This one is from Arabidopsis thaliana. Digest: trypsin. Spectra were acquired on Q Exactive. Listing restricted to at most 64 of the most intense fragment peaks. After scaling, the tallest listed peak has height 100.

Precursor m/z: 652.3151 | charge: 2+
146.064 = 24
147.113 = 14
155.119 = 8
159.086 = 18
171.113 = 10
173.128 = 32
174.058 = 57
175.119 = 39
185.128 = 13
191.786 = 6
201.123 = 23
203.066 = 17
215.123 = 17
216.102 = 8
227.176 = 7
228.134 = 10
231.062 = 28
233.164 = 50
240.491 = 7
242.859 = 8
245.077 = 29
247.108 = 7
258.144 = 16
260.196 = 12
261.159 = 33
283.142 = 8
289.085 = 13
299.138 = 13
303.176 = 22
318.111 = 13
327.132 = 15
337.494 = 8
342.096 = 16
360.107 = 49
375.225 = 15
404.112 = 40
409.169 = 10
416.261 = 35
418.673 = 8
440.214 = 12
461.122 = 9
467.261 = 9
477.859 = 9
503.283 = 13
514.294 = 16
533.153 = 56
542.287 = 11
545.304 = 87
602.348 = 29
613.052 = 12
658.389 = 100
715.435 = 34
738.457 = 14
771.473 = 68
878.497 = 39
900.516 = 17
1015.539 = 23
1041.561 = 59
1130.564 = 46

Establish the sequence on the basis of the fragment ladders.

With m/z 652.3151 and charge 2+, the precursor has a neutral mass of 1302.616 Da.

y ions, from the C-terminus, starting at water plus a proton (19.018):
y1 175.119: +156.101 = R
y2 303.176: +128.057 = Q
y3 416.261: +113.085 = L/I
y4 545.304: +129.043 = E
y5 658.389: +113.085 = L/I
y6 771.473: +113.084 = L/I
y7 900.516: +129.043 = E
y8 1015.539: +115.023 = D
y9 1130.564: +115.025 = D
From the final y ion to the whole peptide (MH+): 173.06 = M with the terminal +42.01

b fragments, read from the N-terminus, starting with one proton (1.007):
b1 174.058: +173.051 = M with the terminal +42.01
b2 289.085: +115.027 = D
b3 404.112: +115.027 = D
b4 533.153: +129.041 = E

Match = (+42.01)-MDDELLELQR, mass (calc.) = 1302.613 Da. The steps do not tell L from I, so the letters chosen there are not shown by the ladders.

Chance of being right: 0.99
Assigned peaks: a1 146.064; b1 174.058; y1 175.119; int. DD-CO 203.066; int. LL 227.176; int. DD 231.062; int. DE 245.077; b2 289.085; y2 303.176; b3 404.112; y3 416.261; b4 533.153; y4 545.304; y5 658.389; y6 771.473; y7 900.516; y8 1015.539; y9 1130.564
Further peaks fit a co-eluting peptide: IFYYLVQDLK [z=2] - y1 147.113; y2 260.196; b2 261.159; y3 375.225; y4 503.283; y5 602.348; y6 715.435; y7 878.497; y8 1041.561